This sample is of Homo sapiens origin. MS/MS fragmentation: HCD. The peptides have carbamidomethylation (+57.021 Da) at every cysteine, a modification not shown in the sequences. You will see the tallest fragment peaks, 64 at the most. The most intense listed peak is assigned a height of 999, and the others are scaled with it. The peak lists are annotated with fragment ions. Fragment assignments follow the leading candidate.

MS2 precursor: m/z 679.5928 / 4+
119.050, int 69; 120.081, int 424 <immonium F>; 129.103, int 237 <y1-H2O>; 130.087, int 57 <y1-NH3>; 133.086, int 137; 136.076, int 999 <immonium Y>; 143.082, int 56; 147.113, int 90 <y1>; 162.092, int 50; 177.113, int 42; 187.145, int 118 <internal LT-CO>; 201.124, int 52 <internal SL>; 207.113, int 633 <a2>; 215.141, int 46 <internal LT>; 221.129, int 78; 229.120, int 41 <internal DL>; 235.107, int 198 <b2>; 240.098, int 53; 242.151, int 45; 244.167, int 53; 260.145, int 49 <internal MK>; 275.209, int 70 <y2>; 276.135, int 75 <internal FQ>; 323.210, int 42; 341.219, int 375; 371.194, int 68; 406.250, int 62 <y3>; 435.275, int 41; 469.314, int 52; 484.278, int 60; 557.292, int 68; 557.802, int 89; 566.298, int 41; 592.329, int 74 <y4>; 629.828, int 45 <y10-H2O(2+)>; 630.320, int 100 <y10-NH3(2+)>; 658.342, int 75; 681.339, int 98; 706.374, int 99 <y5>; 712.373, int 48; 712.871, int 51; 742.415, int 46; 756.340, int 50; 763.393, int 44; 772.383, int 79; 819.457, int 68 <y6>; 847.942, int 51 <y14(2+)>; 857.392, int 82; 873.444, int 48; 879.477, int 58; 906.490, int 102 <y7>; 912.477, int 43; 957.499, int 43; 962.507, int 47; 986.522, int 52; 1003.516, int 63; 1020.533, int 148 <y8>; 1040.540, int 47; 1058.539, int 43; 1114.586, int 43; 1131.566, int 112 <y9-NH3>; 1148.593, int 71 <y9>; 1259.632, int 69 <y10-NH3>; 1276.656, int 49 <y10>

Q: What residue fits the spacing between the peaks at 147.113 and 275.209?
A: A gap of 128.096 fits lysine (K), residue mass 128.095.

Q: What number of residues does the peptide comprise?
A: The peptide has 23 residues.

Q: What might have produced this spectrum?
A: YASDLDKVEGLTFQQNSLNWMKK
Probability: 99%

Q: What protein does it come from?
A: Angiotensinogen (AGT, P01019), residues 340 to 362.